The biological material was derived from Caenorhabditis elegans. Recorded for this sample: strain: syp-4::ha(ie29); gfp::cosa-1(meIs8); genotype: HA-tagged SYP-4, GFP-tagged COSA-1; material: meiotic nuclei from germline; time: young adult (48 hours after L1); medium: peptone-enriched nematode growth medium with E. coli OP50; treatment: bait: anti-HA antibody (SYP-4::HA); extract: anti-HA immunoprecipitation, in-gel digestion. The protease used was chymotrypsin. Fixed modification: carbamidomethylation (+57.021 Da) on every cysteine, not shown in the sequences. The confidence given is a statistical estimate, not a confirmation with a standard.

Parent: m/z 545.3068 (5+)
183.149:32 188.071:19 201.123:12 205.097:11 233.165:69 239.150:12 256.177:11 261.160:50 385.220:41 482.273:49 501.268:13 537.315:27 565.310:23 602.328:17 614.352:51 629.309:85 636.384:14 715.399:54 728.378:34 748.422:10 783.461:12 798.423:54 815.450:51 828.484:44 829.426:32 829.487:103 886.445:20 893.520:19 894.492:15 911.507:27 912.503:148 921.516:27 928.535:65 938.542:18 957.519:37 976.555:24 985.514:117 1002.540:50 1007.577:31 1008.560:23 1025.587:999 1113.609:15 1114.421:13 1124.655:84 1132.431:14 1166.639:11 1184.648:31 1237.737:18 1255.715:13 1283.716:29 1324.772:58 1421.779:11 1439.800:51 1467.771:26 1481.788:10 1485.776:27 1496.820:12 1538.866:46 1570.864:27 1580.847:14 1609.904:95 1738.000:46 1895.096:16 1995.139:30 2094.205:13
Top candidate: VREPM(+15.99)VTGVKAVDSLVPIGRGQREL (confidence 99%)
Mods: oxidation on M5; Elemental formula: C117H204N36O36S; Matched intensity: 74%; Bonds covered: 18 of 24; Protein match: ATP synthase subunit alpha, mitochondrial (atp-1, Q9XXK1); Order not fixed by the main ion series: V1-R2, G19-R20, G21-L25
Fragment assignments: y5 (602.328), y7 (815.450), y8 (928.535), y9 (1025.587), y10 (1124.655), y11 (1237.737), y12 (1324.772), y13 (1439.800), y14 (1538.866), y15 (1609.904), y16 (1738.000), y19 (1995.139), y20 (2094.205), b2 (256.177), b3 (385.220), b4 (482.273), b5 (629.309), b6 (728.378), b7 (829.426), b8 (886.445), b9 (985.514), b10 (1113.609), b11 (1184.648), b12 (1283.716), b14 (1485.776), y7-NH3 (798.423), y8-NH3 (911.507), y9-H2O (1007.577), y9-NH3 (1008.560), y13-H2O (1421.779), y18-H2O 2+ (938.542), b2-NH3 (239.150), b5-CH4SO (565.310), b9-CH4SO (921.516), b11-H2O (1166.639), b14-H2O (1467.771), b15-H2O (1580.847), a9 (957.519), a12 (1255.715), int VT (201.123)